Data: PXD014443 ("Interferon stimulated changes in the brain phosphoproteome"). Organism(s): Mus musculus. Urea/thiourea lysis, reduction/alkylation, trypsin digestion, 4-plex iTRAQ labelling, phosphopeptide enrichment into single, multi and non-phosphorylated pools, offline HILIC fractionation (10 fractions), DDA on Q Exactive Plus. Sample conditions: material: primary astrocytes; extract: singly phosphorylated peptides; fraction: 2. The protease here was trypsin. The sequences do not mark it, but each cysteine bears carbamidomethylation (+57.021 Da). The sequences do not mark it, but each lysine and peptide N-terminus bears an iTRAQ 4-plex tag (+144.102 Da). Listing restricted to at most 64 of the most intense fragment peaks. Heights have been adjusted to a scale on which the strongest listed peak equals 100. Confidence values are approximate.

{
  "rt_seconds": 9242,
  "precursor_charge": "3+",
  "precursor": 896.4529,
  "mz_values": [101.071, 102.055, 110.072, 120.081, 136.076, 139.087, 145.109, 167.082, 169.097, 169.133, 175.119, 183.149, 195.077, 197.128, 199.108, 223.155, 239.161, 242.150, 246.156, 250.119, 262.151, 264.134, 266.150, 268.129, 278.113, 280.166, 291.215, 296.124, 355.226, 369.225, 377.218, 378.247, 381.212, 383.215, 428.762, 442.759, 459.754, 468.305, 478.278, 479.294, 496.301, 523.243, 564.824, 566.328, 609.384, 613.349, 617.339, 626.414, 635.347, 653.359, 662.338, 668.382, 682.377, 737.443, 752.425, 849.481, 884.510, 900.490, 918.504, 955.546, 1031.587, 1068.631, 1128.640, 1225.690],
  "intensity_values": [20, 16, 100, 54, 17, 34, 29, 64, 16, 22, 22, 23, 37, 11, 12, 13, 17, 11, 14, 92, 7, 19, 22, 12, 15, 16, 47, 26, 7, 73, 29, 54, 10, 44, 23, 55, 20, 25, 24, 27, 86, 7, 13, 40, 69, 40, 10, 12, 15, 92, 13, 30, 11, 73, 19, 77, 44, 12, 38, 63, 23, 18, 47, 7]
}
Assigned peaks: 110.07 [immonium H], 653.36 [y5], 496.30 [b3], 849.48 [y7], 737.44 [b5], 369.23 [b5²⁺], 609.38 [b4], 955.55 [b7], 442.76 [b6²⁺], 378.25 [y2], 120.08 [immonium F], 1128.64 [y10-H3PO4], 291.22 [y1], 383.22 [b2], 884.51 [b6], 613.35 [y11-H3PO4²⁺], 566.33 [y4], 918.50 [y8-H3PO4], 145.11 [intact tag], 479.29 [y3], 468.31 [a3], 478.28 [b7²⁺], 1031.59 [y9-H3PO4], 169.13 [internal PV-CO], 459.75 [y8-H3PO4²⁺], 101.07 [immonium Q], 752.43 [y6], 1068.63 [b8], 102.06 [immonium E], 635.35 [y5-H2O], 246.16 [b1], 662.34 [y11²⁺], 564.82 [y10-H3PO4²⁺], 242.15 [internal LQ], 682.38 [b11-H3PO4²⁺], 197.13 [internal PV], 1225.69 [y11-H3PO4]
Leading candidate: THLLQFALES[Phospho]PPIS[Phospho]PVSSTSK (prob. 0.99)
Mods: phosphorylation on S10 and phosphorylation on S14; Formula: C109[13C]6H189N27[15N]2O40P2; Precursor mass error: +3.9 ppm; Share of listed intensity explained: 70%; Species: Mus musculus; Neutral mass: 2686.337 Da; Order not shown by the fragments: E9-S10, P11-S14